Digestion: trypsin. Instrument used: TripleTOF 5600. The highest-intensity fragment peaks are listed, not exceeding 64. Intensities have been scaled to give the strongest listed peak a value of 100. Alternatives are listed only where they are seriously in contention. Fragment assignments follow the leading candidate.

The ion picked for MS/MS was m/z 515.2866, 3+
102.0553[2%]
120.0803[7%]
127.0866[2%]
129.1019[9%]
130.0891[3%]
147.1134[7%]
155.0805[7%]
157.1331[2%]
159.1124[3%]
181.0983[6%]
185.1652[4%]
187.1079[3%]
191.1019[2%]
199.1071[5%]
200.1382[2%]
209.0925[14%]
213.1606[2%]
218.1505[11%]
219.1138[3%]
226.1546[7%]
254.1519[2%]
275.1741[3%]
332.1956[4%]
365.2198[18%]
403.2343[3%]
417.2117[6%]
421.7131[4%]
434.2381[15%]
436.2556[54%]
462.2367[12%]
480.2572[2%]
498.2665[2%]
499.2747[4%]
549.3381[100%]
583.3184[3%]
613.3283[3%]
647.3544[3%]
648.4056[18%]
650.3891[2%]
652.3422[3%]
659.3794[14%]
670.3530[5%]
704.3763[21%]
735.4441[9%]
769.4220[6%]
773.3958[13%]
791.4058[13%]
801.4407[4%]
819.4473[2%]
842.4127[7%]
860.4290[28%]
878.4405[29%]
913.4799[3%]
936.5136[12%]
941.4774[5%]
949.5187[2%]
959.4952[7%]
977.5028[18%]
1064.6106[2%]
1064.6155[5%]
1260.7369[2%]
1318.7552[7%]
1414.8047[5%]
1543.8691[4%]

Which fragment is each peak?
y1 +K 147.11; y2 +A 218.15; y3 +F 365.22; y4 +A 436.26; y5 +I 549.34; y5^2 275.17; y6 +V 648.41; y7 +S 735.44; y10 +GGS 936.51; y11 +K 1064.61; y13 +PV 1260.74; y14^2 +G 659.38; y15 +P 1414.80; b11^2 498.27; y1-H2O 129.10; y2-H2O 200.14; y8-NH3^2 403.23; b2-H2O 209.09; b5-H2O 462.24; b7-H2O 647.35; b8-H2O 704.38; b9-H2O 791.41; b10-H2O 878.44; b11-H2O 977.50; a1 102.06; a2 199.11; internal-PG-CO 127.09; internal-PG 155.08; internal-SV-CO 159.11; internal-VI-CO 185.17; internal-SV 187.11; internal-VI 213.16; internal-AF 219.11; internal-GPV 254.15; internal-IAF 332.20; F immonium 120.08

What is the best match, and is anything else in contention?
1) EPGPVKGGSSVIAFAK (prob. 0.99)

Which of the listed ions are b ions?
b11.

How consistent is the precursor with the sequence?
Compared with the calculated m/z (515.2875), the error amounts to -1.7 ppm.